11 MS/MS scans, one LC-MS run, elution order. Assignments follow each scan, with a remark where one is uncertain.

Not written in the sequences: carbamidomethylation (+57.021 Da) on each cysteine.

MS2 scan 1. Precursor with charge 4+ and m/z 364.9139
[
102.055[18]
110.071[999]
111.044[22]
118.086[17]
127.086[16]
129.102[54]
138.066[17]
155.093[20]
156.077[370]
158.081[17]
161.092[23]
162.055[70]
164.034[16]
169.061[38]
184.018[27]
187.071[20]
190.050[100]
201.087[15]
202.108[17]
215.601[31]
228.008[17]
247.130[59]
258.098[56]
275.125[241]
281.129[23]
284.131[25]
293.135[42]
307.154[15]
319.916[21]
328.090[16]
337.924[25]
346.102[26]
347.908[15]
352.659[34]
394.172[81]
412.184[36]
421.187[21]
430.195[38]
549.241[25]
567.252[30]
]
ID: unknown
Precursor neutral mass: 1455.626 Da

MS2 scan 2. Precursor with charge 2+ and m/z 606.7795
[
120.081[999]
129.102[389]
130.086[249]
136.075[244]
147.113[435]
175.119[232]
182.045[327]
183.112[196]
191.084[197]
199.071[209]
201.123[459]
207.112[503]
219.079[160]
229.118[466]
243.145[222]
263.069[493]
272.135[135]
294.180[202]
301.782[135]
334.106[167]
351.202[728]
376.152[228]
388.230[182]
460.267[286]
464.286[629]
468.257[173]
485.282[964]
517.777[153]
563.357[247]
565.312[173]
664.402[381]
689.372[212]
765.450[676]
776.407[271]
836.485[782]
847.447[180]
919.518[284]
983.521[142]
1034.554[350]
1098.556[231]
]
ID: SFGSIEWSDGK (confidence 35%); alternatively something unlisted (confidence 65%)
Precursor neutral mass: 1211.544 Da
Matched peaks: 120.081 = immonium F, 207.112 = a2, 147.113 = y1, 129.102 = y1-H2O, 130.086 = y1-NH3

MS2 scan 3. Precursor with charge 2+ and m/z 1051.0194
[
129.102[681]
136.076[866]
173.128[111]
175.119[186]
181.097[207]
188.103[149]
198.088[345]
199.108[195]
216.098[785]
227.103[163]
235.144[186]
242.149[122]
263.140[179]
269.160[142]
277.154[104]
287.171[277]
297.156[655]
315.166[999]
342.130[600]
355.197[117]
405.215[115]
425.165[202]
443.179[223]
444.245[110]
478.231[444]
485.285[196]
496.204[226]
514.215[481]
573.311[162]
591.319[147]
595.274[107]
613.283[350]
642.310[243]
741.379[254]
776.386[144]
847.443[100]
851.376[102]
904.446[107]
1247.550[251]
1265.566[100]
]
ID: SLADSLYGTDRGLSVSSDTR with an M+1 precursor (confidence 45%); alternatively LSGPHNITYERSAQLGDSR (confidence 20%); alternatively something unlisted (confidence 35%)
More than one peptide fits the precursor and some of the fragments.
Precursor neutral mass: 2100.024 Da (M+1 peak)
Matched peaks (best match): 136.076 = immonium Y, 478.231 = y4, 175.119 = y1, 173.128 = a2, 904.446 = y9-NH3

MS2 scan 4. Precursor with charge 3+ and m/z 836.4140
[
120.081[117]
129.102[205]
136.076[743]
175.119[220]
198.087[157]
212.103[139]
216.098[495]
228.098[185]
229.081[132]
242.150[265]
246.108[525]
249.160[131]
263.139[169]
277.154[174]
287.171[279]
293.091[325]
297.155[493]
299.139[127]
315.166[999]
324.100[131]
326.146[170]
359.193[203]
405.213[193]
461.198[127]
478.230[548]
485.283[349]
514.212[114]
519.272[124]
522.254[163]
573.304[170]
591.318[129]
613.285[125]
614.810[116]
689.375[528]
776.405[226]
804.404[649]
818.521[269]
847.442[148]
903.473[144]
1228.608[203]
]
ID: VPSTGFAASSTGNTPNNVN[Deamidated]GLALCR with an M+1 precursor (confidence 60%); alternatively something unlisted (confidence 40%)
Precursor neutral mass: 2506.220 Da (M+1 peak)
Matched peaks: 804.404 = y7, 689.375 = y6, 175.119 = y1, 1228.608 = y11, 903.473 = y8, 519.272 = y4, 120.081 = immonium F, 614.810 = y11++

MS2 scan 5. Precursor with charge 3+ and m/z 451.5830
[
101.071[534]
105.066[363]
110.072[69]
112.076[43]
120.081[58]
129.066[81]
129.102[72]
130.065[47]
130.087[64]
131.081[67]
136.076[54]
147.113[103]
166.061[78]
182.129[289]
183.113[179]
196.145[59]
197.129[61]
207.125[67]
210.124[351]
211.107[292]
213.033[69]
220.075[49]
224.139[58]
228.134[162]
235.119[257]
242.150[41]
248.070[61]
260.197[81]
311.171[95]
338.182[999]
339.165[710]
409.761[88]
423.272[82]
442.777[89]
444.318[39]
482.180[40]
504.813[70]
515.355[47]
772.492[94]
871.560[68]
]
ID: SCPHVSGLAALLK (confidence 90%)
PTMs: only the fixed ones | Precursor neutral mass: 1351.727 Da
Matched peaks: 147.113 = y1, 772.492 = y8, 260.197 = y2, 129.102 = y1-H2O, 504.813 = y10++, 110.072 = immonium H, 871.560 = y9, 130.087 = y1-NH3, 248.070 = b2, 220.075 = a2, 515.355 = y5, 482.180 = b4, 444.318 = y4

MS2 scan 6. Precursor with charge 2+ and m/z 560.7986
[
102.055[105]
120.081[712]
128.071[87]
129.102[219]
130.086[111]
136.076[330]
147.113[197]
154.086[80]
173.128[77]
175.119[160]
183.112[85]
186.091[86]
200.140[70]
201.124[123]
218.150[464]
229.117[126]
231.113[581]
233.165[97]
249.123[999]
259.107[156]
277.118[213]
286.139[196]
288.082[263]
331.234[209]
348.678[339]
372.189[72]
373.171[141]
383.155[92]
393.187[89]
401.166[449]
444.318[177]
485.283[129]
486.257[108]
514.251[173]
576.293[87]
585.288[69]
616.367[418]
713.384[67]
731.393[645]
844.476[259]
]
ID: EFLN[Deamidated]GDLIAK (confidence 99%)
PTMs: deamidation on N4 | Precursor neutral mass: 1119.583 Da
Matched peaks: 249.123 = a2, 120.081 = immonium F, 731.393 = y7, 218.150 = y2, 401.166 = LN[Deamidated]GD internal, 616.367 = y6, 288.082 = N[Deamidated]GD internal, 844.476 = y8, 129.102 = y1-H2O, 277.118 = b2, 331.234 = y3, 147.113 = y1, 286.139 = LN[Deamidated]G internal, 444.318 = y4, 259.107 = b2-H2O, 229.117 = LN[Deamidated] internal, 201.124 = y2-NH3, 130.086 = y1-NH3, 102.055 = a1, 372.189 = b3-H2O, 200.140 = y2-H2O, 713.384 = y7-H2O

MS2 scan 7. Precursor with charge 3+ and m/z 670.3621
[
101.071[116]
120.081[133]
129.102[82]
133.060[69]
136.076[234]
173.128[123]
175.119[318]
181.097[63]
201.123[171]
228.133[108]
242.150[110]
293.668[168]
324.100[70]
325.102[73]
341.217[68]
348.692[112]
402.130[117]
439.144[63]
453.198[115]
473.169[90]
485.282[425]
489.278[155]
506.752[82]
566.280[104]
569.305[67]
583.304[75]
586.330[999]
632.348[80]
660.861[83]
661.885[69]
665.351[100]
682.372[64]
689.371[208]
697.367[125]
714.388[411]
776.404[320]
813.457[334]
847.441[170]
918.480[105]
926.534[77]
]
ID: no confident match
Precursor neutral mass: 2008.064 Da

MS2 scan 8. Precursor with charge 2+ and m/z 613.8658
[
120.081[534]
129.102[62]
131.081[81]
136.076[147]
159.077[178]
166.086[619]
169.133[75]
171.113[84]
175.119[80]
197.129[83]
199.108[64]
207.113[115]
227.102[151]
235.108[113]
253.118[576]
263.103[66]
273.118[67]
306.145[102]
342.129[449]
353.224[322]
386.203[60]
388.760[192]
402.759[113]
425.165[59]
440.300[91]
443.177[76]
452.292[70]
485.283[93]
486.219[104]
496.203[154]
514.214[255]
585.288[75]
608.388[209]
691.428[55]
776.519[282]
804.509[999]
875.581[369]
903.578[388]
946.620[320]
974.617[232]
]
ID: LGIRPAPVVASF (confidence 99%)
PTMs: none | Precursor neutral mass: 1225.717 Da
Matched peaks: 804.509 = b8, 166.086 = y1, 253.118 = y2, 120.081 = immonium F, 903.578 = b9, 875.581 = a9, 353.224 = b7++, 946.620 = a10, 776.519 = a8, 974.617 = b10, 608.388 = b6, 159.077 = AS internal, 235.108 = y2-H2O, 402.759 = b8++, 306.145 = y3-H2O, 440.300 = b4, 171.113 = b2, 197.129 = PV internal, 131.081 = AS-CO internal, 169.133 = PV-CO internal, 452.292 = b9++

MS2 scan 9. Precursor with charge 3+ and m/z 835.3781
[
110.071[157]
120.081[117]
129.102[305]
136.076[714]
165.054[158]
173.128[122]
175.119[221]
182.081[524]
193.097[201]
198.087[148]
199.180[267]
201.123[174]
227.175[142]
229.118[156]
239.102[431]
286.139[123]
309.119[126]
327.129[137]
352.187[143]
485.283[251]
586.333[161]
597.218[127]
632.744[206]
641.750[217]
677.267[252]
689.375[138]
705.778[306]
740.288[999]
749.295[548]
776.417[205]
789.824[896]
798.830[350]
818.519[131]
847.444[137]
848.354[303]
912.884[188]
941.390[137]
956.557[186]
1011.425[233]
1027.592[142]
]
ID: DDDGHGTHTSSTAAGSVVEGASLLGY (confidence 90%)
PTMs: none | Precursor neutral mass: 2503.112 Da
Matched peaks: 740.288 = b16-H2O++, 789.824 = b17-H2O++, 136.076 = immonium Y, 749.295 = b16++, 182.081 = y1, 239.102 = y2, 798.830 = b17++, 705.778 = b15++, 199.180 = LL-CO internal, 677.267 = b14++, 1011.425 = b22-H2O++, 641.750 = b13++, 632.744 = b13-H2O++, 912.884 = b19++, 201.123 = SL internal, 110.071 = immonium H, 229.118 = VE internal, 352.187 = y3, 227.175 = LL internal, 941.390 = b20++, 286.139 = VEG internal, 173.128 = SL-CO internal

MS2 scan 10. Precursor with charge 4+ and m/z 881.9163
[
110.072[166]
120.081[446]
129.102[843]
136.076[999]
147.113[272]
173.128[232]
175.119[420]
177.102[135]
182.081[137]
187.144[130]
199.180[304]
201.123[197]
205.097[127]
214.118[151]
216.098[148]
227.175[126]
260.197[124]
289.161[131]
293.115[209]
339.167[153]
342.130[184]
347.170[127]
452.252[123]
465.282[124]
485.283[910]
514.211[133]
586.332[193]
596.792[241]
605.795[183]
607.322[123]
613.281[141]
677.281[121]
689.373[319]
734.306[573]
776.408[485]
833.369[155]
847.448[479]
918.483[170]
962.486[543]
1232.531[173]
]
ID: AGGVGM[Oxidation]ILAN[Deamidated]GASNGEGLVGDAHLIPACAVGSNEGDR with an M+1 precursor (confidence 30%); alternatively AGGVGM[Oxidation]ILANGASN[Deamidated]GEGLVGDAHLIPACAVGSNEGDR with an M+1 precursor (confidence 30%); alternatively something unlisted (confidence 40%)
Precursor neutral mass: 3523.636 Da (M+1 peak)
Matched peaks (best match): 734.306 = y7, 175.119 = y1, 1232.531 = y12, 110.072 = immonium H, 833.369 = y8, 347.170 = y3, 677.281 = y6

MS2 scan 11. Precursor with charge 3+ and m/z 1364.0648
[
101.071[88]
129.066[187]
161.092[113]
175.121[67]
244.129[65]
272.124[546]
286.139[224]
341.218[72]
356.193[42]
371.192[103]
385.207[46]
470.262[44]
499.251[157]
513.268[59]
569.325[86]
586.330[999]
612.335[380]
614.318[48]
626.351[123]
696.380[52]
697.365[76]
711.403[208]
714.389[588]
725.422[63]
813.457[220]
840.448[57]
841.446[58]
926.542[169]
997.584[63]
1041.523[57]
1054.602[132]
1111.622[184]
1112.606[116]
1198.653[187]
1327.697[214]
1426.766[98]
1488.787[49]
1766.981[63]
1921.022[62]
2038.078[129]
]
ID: DVAVRLAERGVALAVTDAALDYILAESYDPVYGARPIR with an M+1 precursor (confidence 60%); alternatively something unlisted (confidence 40%)
Precursor neutral mass: 4089.173 Da (M+1 peak)
Matched peaks: 286.139 = b3, 711.403 = b14++, 1426.766 = y26++, 697.365 = y12++, 175.121 = y1, 725.422 = b7, 385.207 = b4

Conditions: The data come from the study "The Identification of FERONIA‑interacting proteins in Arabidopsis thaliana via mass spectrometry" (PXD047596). The biological source of the sample is Arabidopsis thaliana. Immunoprecipitated proteins on beads denatured in GdmCl, filter-aided trypsin digestion, C18 StageTip desalting; nanoLC C18 90 min gradient, Orbitrap data-dependent top-20 HCD MS/MS. Digestion: trypsin. Which instrument and fragmentation? Q Exactive HF-X and HCD.